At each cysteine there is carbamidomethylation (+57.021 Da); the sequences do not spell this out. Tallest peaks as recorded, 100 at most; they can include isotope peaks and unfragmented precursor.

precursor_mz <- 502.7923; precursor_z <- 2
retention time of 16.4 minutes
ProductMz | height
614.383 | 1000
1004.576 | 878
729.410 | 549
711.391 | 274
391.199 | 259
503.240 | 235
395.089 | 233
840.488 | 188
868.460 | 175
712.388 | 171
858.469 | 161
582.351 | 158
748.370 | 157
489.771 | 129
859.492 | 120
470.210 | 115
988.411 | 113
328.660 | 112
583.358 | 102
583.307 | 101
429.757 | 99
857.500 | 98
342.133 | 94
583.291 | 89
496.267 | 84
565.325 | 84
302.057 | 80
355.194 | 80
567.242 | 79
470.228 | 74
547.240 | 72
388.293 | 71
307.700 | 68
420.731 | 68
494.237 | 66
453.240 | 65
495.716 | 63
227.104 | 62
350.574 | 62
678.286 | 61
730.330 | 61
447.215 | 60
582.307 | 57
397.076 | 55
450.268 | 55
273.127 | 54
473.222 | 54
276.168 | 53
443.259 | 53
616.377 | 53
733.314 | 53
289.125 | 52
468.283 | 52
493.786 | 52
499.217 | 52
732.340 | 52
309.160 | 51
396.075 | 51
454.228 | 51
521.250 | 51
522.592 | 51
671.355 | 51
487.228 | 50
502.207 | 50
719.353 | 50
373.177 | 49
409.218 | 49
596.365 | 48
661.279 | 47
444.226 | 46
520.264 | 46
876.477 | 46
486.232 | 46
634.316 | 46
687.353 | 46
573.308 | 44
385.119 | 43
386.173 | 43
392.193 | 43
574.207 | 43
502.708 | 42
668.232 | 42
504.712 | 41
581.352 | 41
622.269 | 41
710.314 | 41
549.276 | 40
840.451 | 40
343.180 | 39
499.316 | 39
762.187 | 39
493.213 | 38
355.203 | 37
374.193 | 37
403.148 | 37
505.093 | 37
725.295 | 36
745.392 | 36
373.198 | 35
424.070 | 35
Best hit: FKDPEKLK
Probability: 99%
PTMs: none | Elemental formula: C47H77N11O13 | Calculated mass: 1003.5702 Da | Mass error: -0.2 ppm | Explained intensity: 44% | Species: Caulobacter vibrioides | Precursor neutral mass: 1003.570 Da
Peaks accounted for: b2 = 276.168; y5 2+ = 307.700; int PEK = 355.194; b6 2+ = 373.198; y3 = 388.293; b3 = 391.199; b7-H2O 2+ = 420.731; int PEKL = 468.283; precursor-H2O 2+ = 493.786; y4-H2O = 499.316; y5-H2O = 596.365; y5 = 614.383; y6-H2O = 711.391; y6-H2O isotope = 712.388; y6 = 729.410; b6 = 745.392; b7-H2O = 840.451; y7-NH3 = 840.488; y7 = 857.500; b7 = 858.469; precursor = 1004.576

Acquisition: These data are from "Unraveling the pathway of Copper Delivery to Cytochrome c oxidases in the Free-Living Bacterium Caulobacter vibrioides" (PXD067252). Taxonomy: Caulobacter vibrioides NA1000. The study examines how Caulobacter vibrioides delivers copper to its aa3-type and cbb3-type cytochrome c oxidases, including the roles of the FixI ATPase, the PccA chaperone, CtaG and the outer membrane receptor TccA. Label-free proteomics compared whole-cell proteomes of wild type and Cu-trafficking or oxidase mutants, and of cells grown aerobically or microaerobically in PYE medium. Conditions of this sample: strain: NA1000; material: whole cells. Peptides were generated by digestion with trypsin. Instrument = timsTOF Pro.